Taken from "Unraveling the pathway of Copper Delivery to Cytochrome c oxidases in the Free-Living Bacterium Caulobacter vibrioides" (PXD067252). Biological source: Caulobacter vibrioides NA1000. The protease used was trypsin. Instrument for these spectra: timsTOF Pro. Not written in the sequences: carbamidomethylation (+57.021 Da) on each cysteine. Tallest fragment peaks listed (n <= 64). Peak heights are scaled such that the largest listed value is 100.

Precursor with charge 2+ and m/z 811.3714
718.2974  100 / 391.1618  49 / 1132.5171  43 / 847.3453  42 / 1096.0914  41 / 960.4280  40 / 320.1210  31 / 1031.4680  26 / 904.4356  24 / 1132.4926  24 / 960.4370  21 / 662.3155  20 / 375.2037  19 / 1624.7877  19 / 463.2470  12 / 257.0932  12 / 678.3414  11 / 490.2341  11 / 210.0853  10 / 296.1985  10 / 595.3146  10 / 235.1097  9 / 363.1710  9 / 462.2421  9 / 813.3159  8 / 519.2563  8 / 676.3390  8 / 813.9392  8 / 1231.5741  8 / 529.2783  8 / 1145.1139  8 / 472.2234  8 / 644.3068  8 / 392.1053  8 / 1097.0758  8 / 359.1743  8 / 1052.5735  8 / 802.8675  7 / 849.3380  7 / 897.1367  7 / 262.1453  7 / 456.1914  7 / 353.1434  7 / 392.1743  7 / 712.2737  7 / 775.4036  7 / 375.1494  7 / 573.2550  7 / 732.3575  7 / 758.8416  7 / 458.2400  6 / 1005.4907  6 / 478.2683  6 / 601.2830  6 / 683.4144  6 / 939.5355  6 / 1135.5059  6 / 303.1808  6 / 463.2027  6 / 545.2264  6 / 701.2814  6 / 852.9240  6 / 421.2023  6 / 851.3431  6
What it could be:
#1 DFGAVTALEPDDESR (99%)
Monoisotopic mass: 1620.7267 Da
Error: +0.9 ppm
Explained intensity: 52%
Backbone bonds with an ion: 7 of 14
Species: Caulobacter vibrioides
Precursor neutral mass: 1620.728 Da
Order taken from the database: D1-G3, P10-R15
Peak identities:
718.2974  100 = y_6 / 391.1618  49 = b_4 / 1132.5171  43 = y_10 / 847.3453  42 = y_7 / 1096.0914  41 = ? / 960.4280  40 = y_8 / 320.1210  31 = b_3 / 1031.4680  26 = y_9 / 904.4356  24 = b_9 / 1132.4926  24 = ? / 960.4370  21 = ? / 662.3155  20 = b_7 / 375.2037  19 = internal-FGAV / 1624.7877  19 = ? / 463.2470  12 = ? / 257.0932  12 = ? / 678.3414  11 = ? / 490.2341  11 = b_5 / 210.0853  10 = ? / 296.1985  10 = ? / 595.3146  10 = ? / 235.1097  9 = a_2 / 363.1710  9 = ? / 462.2421  9 = ? / 813.3159  8 = ? / 519.2563  8 = ? / 676.3390  8 = ? / 813.9392  8 = ? / 1231.5741  8 = y_11 / 529.2783  8 = ? / 1145.1139  8 = ? / 472.2234  8 = b_5-H2O / 644.3068  8 = b_7-H2O / 392.1053  8 = ? / 1097.0758  8 = ? / 359.1743  8 = ? / 1052.5735  8 = ? / 802.8675  7 = precursor-NH3++ / 849.3380  7 = ? / 897.1367  7 = ? / 262.1453  7 = ? / 456.1914  7 = ? / 353.1434  7 = ? / 392.1743  7 = ? / 712.2737  7 = ? / 775.4036  7 = b_8 / 375.1494  7 = ? / 573.2550  7 = ? / 732.3575  7 = ? / 758.8416  7 = ? / 458.2400  6 = ? / 1005.4907  6 = ? / 478.2683  6 = ? / 601.2830  6 = ? / 683.4144  6 = ? / 939.5355  6 = ? / 1135.5059  6 = ? / 303.1808  6 = ? / 463.2027  6 = ? / 545.2264  6 = ? / 701.2814  6 = y_6-NH3 / 852.9240  6 = ? / 421.2023  6 = ? / 851.3431  6 = ?